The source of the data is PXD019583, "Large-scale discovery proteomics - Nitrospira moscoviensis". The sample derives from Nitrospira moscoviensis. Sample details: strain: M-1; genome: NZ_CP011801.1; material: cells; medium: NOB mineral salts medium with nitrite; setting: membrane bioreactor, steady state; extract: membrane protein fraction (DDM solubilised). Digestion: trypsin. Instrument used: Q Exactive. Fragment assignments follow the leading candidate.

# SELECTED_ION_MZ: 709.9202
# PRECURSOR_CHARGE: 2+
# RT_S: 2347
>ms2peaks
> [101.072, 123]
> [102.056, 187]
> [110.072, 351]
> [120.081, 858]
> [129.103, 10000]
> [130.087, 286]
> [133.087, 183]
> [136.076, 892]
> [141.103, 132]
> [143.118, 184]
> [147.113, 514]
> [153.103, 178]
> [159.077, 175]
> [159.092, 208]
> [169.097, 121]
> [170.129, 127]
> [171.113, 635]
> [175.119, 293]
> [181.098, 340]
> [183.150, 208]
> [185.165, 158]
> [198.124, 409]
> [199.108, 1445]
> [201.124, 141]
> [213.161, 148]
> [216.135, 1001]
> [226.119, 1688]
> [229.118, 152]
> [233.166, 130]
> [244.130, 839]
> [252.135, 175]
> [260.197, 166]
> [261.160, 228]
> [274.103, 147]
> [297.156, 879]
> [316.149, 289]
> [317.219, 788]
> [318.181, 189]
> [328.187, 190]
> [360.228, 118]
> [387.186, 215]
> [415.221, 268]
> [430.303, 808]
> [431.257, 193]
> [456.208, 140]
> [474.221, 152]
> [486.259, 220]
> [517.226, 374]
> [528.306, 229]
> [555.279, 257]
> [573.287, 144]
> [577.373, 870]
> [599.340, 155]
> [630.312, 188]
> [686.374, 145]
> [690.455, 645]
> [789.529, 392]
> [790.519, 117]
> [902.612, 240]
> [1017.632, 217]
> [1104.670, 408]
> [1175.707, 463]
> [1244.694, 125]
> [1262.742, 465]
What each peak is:
147.113  y1+ +K
260.197  y2+ +L
317.219  y3+ +G
430.303  y4+ +L
577.373  y5+ +F
690.455  y6+ +L
789.529  y7+ +V
902.612  y8+ +L
1017.632  y9+ +D
1104.670  y10+ +S
1175.707  y11+ +A
1262.742  y12+ +S
244.130  b2+ +[Carbamidomethyl]-VS
517.226  b5+ +ASD
630.312  b6+ +L
130.087  y1-NH3+
226.119  b2-H2O+
297.156  b3-H2O+
129.103  a1+
216.135  a2+
143.118  LG-CO internal
159.077  SA internal
171.113  LG internal
185.165  LV-CO internal
201.124  DL-CO internal
213.161  LV internal
229.118  DL internal
233.166  LF-CO internal
261.160  LF internal
274.103  ASD internal
316.149  SDL internal
318.181  FLG internal
328.187  DLV internal
360.228  VLF internal
387.186  ASDL internal
415.221  SDLV internal
120.081  imm. F
Putative peptide: [Carbamidomethyl]-VSASDLVLFLGLK (0.90)
Modifications: carbamidomethylation on the N-terminus
Error: +5.5 ppm
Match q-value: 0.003
Protein match: Uncharacterized protein (NITMOv2_0954, A0A0K2G8V4)
Precursor neutral mass: 1417.826 Da